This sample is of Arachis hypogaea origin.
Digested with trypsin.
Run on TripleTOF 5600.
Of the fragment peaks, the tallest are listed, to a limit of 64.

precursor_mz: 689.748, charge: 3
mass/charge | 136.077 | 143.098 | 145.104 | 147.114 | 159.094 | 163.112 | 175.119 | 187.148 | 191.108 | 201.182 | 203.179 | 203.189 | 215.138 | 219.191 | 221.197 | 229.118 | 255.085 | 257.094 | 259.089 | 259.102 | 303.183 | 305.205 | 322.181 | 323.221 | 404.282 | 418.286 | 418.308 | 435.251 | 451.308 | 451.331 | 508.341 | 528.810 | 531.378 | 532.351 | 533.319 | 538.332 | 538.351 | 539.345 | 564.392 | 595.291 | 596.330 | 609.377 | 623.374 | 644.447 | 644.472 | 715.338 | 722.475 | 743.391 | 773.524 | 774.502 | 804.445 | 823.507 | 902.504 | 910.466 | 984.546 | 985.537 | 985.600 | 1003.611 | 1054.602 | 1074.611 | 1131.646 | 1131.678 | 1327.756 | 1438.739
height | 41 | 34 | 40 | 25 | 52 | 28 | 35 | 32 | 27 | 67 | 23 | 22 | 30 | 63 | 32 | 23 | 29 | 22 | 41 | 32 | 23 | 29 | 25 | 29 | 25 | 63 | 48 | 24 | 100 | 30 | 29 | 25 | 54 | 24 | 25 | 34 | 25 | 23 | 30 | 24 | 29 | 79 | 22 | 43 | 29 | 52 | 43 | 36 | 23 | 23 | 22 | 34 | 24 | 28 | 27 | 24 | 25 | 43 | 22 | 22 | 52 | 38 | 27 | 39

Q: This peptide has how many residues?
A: It contains 14 residues.

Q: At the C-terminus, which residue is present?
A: The residue is lysine (K).

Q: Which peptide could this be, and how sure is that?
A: (itraq8)-LLLEETAGLTIASK(itraq8), 99%

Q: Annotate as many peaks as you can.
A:
ion	m/z
y2+	538.351
y3+	609.377
y4+	722.475
y5+	823.507
b2+	531.378
b3+	644.472
b6+	1003.611
b8+	1131.646
b6-H2O+	985.600
b10-H2O+	1327.756

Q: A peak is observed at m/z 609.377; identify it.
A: m/z: 609.377 | Ion: y3+ | Description: the last 3 residues (ASK), charge 1+

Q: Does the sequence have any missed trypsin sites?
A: Zero missed sites.

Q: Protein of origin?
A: Valine--tRNA ligase, mitochondrial (Ahy_A10g047195, A0A445B1V1), residues 1034 to 1047.

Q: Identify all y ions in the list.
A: y2, y3, y4 and y5.